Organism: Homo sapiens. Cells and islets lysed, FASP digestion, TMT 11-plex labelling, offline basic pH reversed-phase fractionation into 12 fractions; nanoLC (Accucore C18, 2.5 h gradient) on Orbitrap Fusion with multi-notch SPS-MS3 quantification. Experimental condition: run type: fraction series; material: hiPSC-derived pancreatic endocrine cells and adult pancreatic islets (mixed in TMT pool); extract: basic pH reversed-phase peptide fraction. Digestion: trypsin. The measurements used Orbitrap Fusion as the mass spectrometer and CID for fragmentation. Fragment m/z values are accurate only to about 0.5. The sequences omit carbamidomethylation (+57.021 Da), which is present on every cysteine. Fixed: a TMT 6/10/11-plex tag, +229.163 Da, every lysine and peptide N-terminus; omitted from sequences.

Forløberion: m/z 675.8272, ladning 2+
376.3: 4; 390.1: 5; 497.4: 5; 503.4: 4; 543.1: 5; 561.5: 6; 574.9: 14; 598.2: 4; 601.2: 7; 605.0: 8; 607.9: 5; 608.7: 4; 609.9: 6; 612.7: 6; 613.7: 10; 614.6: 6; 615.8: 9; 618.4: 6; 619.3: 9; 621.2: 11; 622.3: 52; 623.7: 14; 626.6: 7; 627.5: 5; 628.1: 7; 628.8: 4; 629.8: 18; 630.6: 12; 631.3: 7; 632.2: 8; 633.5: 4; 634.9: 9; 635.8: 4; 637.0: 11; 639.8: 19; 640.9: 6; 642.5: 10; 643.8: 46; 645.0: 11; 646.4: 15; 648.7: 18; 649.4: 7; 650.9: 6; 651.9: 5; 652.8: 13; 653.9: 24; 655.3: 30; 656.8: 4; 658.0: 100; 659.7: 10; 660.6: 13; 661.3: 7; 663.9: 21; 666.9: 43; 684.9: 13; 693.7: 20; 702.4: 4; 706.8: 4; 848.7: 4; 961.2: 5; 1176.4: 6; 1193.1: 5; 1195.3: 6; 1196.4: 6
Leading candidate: CIQACGQER - 0.45; or CLQACGQER - 0.45
The I/L forms fit the peaks equally well.
Measured neutral mass: 1349.640 Da
Ions assigned (top candidate):
ion	m/z
y5	649.4
b1	390.1
b2	503.4
b8	1176.4
y5-NH3	632.2
prec-H2O++	666.9